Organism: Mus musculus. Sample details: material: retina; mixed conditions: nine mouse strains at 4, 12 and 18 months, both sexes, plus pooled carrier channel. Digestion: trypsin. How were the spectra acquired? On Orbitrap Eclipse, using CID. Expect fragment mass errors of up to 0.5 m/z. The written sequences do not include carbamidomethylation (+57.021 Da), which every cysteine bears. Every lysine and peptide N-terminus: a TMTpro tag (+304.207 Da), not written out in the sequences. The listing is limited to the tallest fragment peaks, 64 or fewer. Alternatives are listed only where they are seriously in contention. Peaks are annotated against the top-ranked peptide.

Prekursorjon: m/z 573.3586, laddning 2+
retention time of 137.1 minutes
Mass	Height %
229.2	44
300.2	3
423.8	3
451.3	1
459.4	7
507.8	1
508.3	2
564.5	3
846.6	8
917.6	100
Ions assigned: 229.2: y2, 300.2: y3, 846.6: b5, 917.6: b6, 508.3: y5-H2O, 564.5: precursor-H2O++
Candidate: LSDLLAPI
ID confidence: 0.85
Molecular formula: C47[13C]7H93N9[15N]2O15; Intensity explained: 93%; Bonds covered: 2 of 7; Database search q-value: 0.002; Neutral mass: 1144.703 Da; Termini: one end was not made by the enzyme; Residues whose order the peaks leave open: L1-L5, P7-I8